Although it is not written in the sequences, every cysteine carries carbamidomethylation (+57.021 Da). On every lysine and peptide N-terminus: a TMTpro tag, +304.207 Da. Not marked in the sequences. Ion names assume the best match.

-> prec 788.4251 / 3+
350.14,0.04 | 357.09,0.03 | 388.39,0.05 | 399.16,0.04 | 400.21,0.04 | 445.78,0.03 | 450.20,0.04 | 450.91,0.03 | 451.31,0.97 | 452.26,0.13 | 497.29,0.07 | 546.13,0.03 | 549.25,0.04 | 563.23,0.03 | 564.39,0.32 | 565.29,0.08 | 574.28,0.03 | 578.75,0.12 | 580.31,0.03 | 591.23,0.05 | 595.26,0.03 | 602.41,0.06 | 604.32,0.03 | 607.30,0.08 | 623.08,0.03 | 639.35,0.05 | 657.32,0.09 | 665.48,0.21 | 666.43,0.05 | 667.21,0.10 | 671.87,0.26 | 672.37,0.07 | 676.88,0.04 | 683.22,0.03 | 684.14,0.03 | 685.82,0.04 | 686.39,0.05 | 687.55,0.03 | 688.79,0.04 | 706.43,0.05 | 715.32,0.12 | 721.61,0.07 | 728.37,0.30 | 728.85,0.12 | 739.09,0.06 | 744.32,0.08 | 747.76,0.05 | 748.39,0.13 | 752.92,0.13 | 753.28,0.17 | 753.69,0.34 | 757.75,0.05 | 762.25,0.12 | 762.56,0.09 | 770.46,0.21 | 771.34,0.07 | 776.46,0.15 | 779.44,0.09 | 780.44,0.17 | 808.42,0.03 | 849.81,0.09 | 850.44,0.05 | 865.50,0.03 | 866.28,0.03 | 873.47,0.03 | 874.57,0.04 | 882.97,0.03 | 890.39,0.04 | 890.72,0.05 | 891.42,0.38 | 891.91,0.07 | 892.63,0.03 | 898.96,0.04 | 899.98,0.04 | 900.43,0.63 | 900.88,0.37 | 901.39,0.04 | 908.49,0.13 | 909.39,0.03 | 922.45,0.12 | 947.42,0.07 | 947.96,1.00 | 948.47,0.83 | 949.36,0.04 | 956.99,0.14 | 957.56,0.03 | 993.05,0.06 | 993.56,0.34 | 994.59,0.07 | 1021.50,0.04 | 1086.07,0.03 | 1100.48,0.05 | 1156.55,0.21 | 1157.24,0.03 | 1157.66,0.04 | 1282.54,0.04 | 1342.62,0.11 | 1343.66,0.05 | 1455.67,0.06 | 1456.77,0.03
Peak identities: y1 at 451.31 | y1 M+1 at 452.26 | b2 at 549.25 | y2 at 564.39 | y2 M+1 at 565.29 | b7^2+ at 578.75 | y8^2+ at 604.32 | b8^2+ at 607.30 | y3 at 665.48 | y3 M+1 at 666.43 | b9^2+ at 671.87 | y9^2+ at 685.82 | b10^2+ at 728.37 | y4 at 780.44 | b12^2+ at 849.81 | b13-H2O^2+ at 891.42 | b13^2+ at 900.43 | y5 at 908.49 | y5 M+1 at 909.39 | b5 at 922.45 | b14-H2O^2+ at 947.96 | b14^2+ at 956.99 | b6 at 993.56 | b6 M+1 at 994.59 | y6 at 1021.50 | b7 at 1156.55 | b9 at 1342.62 | b9 M+1 at 1343.66 | b10 at 1455.67 | b10 M+1 at 1456.77
Likeliest peptide: DEPYLAYGELQDTLK
Confidence: high
Modifications: only the fixed ones
Theoretical neutral mass: 2362.2553 Da
Mass error: -0.8 ppm
Intensity explained: 53%
Cleavages seen: 11 of 14
Protein: NADH-quinone oxidoreductase subunit D (nuoD, A0A291QD97)
Position in protein: 249-263
Taxon: Streptomyces formicae
Order not fixed by the main ion series: D1-E2, P3-L5

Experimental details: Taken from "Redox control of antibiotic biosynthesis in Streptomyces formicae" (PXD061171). The sample is from Streptomyces formicae. Experimental condition: material: whole-cell biomass; medium: SFM agar; time: 5 days growth. The digestion used trypsin. Instrument = Orbitrap Eclipse; fragmentation = CID. The fragment scans are low resolution (about ±0.5 m/z).